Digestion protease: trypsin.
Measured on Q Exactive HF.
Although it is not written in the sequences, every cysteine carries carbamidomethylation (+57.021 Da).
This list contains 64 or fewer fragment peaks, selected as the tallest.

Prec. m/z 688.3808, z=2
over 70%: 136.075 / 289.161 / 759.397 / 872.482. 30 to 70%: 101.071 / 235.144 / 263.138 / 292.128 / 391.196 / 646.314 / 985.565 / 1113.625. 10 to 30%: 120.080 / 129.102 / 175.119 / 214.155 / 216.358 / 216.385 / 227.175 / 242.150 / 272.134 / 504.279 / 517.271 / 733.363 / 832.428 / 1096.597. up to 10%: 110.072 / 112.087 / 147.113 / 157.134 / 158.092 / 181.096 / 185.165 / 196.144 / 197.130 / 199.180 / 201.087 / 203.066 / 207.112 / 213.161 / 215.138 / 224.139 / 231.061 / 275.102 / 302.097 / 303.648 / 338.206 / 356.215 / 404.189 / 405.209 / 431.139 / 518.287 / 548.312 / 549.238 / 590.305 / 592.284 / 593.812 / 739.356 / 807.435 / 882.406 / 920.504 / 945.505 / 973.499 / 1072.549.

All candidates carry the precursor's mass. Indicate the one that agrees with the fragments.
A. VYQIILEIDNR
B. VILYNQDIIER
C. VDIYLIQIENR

It is A, VYQIILEIDNR.

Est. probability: 99%
Peak annotations:
mz,ion
101.07,immonium Q
112.09,immonium R-NH3
136.08,immonium Y
158.09,y1-NH3
175.12,y1
199.18,II-CO internal
214.16,QI-CO internal
227.18,II internal
235.14,a2
242.15,QI internal
263.14,b2
272.13,y2-NH3
289.16,y2
292.13,YQ internal
338.21,ILE-H2O internal
356.22,ILE internal
391.20,b3
404.19,y3
405.21,YQI internal
504.28,b4
517.27,y4
548.31,y9-H2O^2
646.31,y5
759.40,y6
872.48,y7
985.57,y8
1096.60,y9-NH3
1113.63,y9